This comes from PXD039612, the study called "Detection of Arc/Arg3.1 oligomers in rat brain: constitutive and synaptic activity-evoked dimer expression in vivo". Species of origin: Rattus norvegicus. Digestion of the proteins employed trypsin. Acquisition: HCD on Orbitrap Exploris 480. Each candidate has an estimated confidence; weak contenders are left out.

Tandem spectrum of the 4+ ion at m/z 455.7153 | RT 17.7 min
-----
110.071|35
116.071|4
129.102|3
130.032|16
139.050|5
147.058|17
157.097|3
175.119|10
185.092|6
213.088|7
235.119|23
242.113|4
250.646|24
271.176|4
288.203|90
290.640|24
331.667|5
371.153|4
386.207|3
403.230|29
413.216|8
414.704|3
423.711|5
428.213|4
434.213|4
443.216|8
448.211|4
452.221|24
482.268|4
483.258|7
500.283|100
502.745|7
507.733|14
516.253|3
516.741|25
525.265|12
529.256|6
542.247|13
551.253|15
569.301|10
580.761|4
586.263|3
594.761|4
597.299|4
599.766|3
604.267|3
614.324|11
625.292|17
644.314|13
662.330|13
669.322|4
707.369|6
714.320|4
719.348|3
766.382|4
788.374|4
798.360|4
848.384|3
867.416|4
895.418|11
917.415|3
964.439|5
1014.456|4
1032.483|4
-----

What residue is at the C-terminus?
Arginine, i.e. R.

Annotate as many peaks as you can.
175.119	y1 +R
288.203	y2 +L
403.230	y3 +D
500.283	y4 +P
250.646	y4²⁺
614.324	y5 +N
788.374	y6 +C[Propionamide]
917.415	y7 +E
235.119	b2 +HP
662.330	b6
331.667	b6²⁺
423.711	b8²⁺ +PS
452.221	b9²⁺ +G
1032.483	b10 +E
516.741	b10²⁺
271.176	y2-NH3
386.207	y3-NH3
482.268	y4-H2O
483.258	y4-NH3
597.299	y5-NH3
644.314	b6-H2O
414.704	b8-H2O²⁺
443.216	b9-H2O²⁺
1014.456	b10-H2O
507.733	b10-H2O²⁺
594.761	b11-H2O²⁺
157.097	int PS-CO
185.092	int PS
213.088	int PD
242.113	int PSG
428.213	int SKPD
525.265	int PSKPD
110.071	imm(H)

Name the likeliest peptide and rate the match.
HPSKPDPSGEC[Propionamide]NPDLR, probability 90%

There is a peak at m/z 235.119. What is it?
m/z 235.119 corresponds to b2, i.e. the first 2 residues (HP), charge 1+.